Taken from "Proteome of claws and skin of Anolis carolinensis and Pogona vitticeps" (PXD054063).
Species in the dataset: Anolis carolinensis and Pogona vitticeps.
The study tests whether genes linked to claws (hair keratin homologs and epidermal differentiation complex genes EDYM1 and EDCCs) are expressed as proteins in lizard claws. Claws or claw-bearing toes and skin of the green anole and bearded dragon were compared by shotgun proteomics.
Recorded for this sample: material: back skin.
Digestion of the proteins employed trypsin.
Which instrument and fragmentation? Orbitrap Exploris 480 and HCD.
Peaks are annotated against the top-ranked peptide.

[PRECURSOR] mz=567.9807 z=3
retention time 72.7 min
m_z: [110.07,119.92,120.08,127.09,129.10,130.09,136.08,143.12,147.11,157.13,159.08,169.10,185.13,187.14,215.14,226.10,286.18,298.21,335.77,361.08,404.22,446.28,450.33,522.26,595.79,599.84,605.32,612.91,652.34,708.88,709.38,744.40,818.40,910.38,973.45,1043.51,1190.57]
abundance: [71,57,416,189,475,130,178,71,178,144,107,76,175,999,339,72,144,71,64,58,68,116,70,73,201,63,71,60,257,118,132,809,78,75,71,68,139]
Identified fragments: 147.11 = y1 +K, 404.22 = y4 +EGA, 1043.51 = y10, 522.26 = y10++, 1190.57 = y11 +F, 595.79 = y11++, 652.34 = y12++ +L, 708.88 = y13++ +L, 744.40 = y14++ +A, 215.14 = b2 +TL, 286.18 = b3 +A, 129.10 = y1-H2O, 130.09 = y1-NH3, 187.14 = a2, 157.13 = int LA-CO, 169.10 = int PA, 185.13 = int LA, 298.21 = int LAL, 120.08 = Imm-F
Candidate: TLALLFADRPAEEGAK (confidence 90%)
Modifications: none
Calculated mass: 1700.9097 Da
Mass error: +6.2 ppm
Intensity explained: 75%
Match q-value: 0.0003
Neutral mass: 1700.920 Da